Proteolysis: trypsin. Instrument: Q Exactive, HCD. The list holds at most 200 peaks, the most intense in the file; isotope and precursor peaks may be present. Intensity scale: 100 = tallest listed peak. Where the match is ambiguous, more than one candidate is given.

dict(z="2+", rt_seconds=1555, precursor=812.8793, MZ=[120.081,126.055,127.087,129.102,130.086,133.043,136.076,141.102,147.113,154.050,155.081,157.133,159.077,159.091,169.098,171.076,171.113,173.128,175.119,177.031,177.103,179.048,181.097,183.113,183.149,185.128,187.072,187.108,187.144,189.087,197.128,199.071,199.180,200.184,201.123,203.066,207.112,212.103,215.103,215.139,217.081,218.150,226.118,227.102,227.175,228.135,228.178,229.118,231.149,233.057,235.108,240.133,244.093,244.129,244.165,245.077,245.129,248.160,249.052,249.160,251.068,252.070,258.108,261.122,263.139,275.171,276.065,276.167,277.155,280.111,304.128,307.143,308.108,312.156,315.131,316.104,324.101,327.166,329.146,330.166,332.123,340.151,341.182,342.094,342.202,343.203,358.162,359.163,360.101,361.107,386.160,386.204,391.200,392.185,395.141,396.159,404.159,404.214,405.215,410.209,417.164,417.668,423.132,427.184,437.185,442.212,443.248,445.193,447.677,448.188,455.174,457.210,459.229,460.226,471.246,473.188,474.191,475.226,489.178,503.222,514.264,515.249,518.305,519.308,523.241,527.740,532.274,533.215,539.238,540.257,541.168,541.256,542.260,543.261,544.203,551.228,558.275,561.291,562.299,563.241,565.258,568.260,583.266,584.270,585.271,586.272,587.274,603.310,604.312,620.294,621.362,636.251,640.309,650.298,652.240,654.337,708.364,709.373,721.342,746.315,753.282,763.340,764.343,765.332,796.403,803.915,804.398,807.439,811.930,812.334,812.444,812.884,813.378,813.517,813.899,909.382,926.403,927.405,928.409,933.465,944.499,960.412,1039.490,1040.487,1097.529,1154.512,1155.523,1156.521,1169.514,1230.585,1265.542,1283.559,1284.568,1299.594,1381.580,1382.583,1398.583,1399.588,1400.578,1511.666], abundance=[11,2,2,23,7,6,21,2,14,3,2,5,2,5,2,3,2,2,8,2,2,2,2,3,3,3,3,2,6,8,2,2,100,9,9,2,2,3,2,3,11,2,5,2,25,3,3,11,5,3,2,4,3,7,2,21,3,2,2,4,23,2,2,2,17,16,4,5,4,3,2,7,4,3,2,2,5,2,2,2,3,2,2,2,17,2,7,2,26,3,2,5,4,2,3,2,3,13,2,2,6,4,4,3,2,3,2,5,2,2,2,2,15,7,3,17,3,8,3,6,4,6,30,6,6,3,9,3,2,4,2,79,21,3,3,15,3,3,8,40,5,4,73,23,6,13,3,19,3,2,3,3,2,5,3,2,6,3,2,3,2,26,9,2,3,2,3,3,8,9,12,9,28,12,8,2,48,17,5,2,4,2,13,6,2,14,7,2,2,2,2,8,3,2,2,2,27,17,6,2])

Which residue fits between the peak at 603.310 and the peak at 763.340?
That is a gap of 160.030, so it matches cysteine (C) with carbamidomethylation (residue mass 160.031).

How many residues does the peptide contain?
14 residues in total.

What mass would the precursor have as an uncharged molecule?
The expression (m/z − 1.00728) × 2 evaluates to 1623.744 Da.

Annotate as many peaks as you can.
y1-H2O	129.102
y1-NH3	130.086
immonium C(cam)	133.043
immonium Y	136.076
y1	147.113
a2	199.180
a2 isotope	200.184
y2-NH3	201.123
y2	218.150
b2	227.175
b2 isotope	228.178
int(EGA)	258.108
y3	275.171
int(QEG)	315.131
int(AQE)	329.146
int(IDE-H2O)	340.151
int(DED-H2O)	342.094
b3	342.202
b3 isotope	343.203
int(IDE)	358.162
int(IDE) isotope	359.163
int(DED)	360.101
int(DED) isotope	361.107
y4-H2O	386.204
int(DIY)	392.185
int(YC(+57.02)A)	395.141
y4	404.214
y4 isotope	405.215
int(IYC(+57.02))	437.185
a4	443.248
b4	471.246
int(IDED)	473.188
int(IDED) isotope	474.191
int(C(+57.02)AQE)	489.178
y5-H2O	514.264
y5-NH3	515.249
y5	532.274
a5	558.275
b5-H2O	568.260
b5	586.272
b5 isotope	587.274
y6	603.310
y6 isotope	604.312
y7-NH3	746.315
y7	763.340
y7 isotope	764.343
precursor 2+	812.884
y8-NH3	909.382
y8	926.403
y8 isotope	927.405
y8 2nd isotope	928.409
y9	1039.490
y9 isotope	1040.487
y10	1154.512
y10 isotope	1155.523
y10 2nd isotope	1156.521
y11-H2O	1265.542
y11	1283.559
y11 isotope	1284.568
y12	1398.583
y12 isotope	1399.588
y13	1511.666

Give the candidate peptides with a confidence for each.
LIDEDIYC(+57.02)AQEGAK (high)

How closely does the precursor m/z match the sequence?
Referenced to the computed m/z of 812.8798, the error is -0.6 ppm.

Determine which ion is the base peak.
The peak at m/z 199.180 is the ion a2, which here means the first 2 residues (LI), charge 1+, minus CO.

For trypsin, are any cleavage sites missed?
Count: 0.